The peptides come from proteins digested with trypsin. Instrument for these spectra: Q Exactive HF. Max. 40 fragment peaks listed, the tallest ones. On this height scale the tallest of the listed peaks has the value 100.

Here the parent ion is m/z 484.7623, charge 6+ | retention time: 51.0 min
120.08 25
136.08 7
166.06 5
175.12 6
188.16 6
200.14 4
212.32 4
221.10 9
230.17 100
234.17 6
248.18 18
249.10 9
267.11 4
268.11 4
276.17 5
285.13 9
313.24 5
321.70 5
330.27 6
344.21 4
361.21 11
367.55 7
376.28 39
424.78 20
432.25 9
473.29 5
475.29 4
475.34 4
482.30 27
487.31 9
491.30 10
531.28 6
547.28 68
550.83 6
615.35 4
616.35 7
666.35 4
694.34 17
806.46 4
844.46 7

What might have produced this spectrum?
  [TMT6plex]-MADFHK[TMT6plex]EELDEHDK[TMT6plex]DK[TMT6plex] [0.99]

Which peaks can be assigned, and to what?
immonium F: 120.08
intact tag: 230.17
internal-EH-H2O: 249.10
internal-EH: 267.11
internal-FH: 285.13
b1: 361.21
y5 3+: 367.55
y1: 376.28
y3 2+: 424.78
b2: 432.25
y2-H2O: 473.29
y4 2+: 482.30
internal-K[TMT6plex]E: 487.31
y2: 491.30
b3: 547.28
y5 2+: 550.83
y6 2+: 615.35
internal-K[TMT6plex]EE: 616.35
a4: 666.35
b4: 694.34